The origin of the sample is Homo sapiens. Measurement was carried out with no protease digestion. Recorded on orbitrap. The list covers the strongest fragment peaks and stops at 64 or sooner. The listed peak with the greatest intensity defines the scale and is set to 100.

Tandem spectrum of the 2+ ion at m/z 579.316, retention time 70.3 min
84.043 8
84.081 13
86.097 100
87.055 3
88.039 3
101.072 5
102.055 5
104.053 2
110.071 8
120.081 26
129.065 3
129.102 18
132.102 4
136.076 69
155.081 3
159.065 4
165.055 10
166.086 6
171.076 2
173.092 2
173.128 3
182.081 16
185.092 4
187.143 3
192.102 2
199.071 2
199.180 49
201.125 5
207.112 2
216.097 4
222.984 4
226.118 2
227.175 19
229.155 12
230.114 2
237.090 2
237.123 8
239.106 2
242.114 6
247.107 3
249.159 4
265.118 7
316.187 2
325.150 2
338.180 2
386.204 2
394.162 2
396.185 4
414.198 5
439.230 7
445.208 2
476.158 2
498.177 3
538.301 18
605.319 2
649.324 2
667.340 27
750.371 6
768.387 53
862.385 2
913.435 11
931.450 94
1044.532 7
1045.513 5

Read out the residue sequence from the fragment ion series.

The precursor at m/z 579.316 with charge 2+ has a neutral mass of 1156.617 Da.

y ladder from the C-terminus, baseline water + proton = 19.018:
y1 182.081: +163.063 = Y
y2 338.180: +156.099 = R
y3 439.230: +101.050 = T
y4 538.301: +99.071 = V
y5 667.340: +129.039 = E
y6 768.387: +101.047 = T
y7 931.450: +163.063 = Y
y8 1044.532: +113.082 = L/I
From the last y ion to the intact peptide (MH+): 113.09 = L/I

Sequence matched: LLYTEVTRY (theoretical mass 1156.613 Da). The steps do not tell L from I, so the letters chosen there are not shown by the ladders.

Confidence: confident
Explained peaks: 84.043 imm. E-18, 86.097 imm. L/I, 102.055 imm. E, 136.076 imm. Y, 173.128 internal VT-28, 182.081 y1, 199.180 a2, 201.125 internal VT, 227.175 b2, 237.123 internal YT-28, 247.107 internal YT-18, 265.118 internal YT, 338.180 y2, 394.162 internal YTE, 439.230 y3, 538.301 y4, 649.324 y5-18, 667.340 y5, 750.371 y6-18, 768.387 y6, 913.435 y7-18, 931.450 y7, 1044.532 y8